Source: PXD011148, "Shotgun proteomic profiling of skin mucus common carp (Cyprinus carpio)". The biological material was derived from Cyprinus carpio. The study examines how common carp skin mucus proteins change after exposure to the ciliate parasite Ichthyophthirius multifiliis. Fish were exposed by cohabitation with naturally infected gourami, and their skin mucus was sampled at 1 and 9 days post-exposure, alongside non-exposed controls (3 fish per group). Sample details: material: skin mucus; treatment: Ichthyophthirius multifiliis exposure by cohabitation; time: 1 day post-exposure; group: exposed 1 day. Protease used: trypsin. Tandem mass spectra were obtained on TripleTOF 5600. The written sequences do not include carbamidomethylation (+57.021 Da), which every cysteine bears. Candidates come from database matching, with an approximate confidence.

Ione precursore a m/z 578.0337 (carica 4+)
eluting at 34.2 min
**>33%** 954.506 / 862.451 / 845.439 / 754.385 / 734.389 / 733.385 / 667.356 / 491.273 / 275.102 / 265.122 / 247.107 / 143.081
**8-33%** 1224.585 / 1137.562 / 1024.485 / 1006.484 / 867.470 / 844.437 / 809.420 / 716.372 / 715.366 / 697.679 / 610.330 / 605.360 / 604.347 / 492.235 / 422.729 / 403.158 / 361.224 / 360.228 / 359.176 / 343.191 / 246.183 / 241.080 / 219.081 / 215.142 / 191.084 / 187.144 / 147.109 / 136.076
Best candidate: SMSSSSSRPFTSLSLSGGYSKR
Confidence in the match: high, 90%
Could also be: nothing close
Monoisotopic mass: 2308.1118 Da; Bonds covered: 6 of 21; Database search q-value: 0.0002; Protein: IF rod domain-containing protein (LOC109047310, A0A8C2BDE3); Residues: 12-33; Observed mass: 2308.106 Da; Order taken from the database: S1-M2, S3-L13, G18-R22
Peak labels:
754.39: y7
667.36: y6
954.51: y9
136.08: imm. Y
191.08: a2
867.47: y8
610.33: y5
219.08: b2
697.68: y20³⁺